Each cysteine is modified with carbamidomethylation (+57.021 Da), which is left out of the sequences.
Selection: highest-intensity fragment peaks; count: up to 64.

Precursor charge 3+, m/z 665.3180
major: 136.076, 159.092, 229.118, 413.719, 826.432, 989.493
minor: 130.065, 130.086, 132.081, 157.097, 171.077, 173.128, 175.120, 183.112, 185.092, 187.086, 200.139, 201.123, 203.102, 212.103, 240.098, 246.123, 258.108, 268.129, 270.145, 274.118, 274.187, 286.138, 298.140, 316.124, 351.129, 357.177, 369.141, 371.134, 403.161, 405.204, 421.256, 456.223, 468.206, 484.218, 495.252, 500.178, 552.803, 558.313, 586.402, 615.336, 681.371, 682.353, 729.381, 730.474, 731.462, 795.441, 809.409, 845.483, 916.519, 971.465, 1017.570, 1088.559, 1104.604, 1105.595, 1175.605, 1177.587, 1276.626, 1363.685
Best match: IDSWESTSVYPNGHFVR
Est. probability: 99%
Not ruled out: none close
Mods: none
Intensity explained: 65%
Source protein: DIS3-like exonuclease 1 (DIS3L, Q8TF46)
Identified fragments: y7 = 826.432 | y8 = 989.493 | imm Y = 136.076 | b2 = 229.118 | imm W = 159.092 | y7²⁺ = 413.719 | a2 = 201.123 | int SW-CO = 246.123 | y8²⁺ = 495.252 | int SW = 274.118 | y1 = 175.120 | y6 = 729.381 | y5 = 615.336 | y10 = 1175.605 | y9 = 1088.559 | y12 = 1363.685 | y3 = 421.256 | y7-NH3 = 809.409 | y2 = 274.187 | int SWE = 403.161 | y7-NH3²⁺ = 405.204 | y11 = 1276.626 | int PN = 212.103 | b3-H2O = 298.140 | b4-H2O = 484.218 | y4 = 558.313 | y12²⁺ = 682.353

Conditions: The biological source of the sample is Homo sapiens. The digestion used trypsin. Fragmentation = HCD.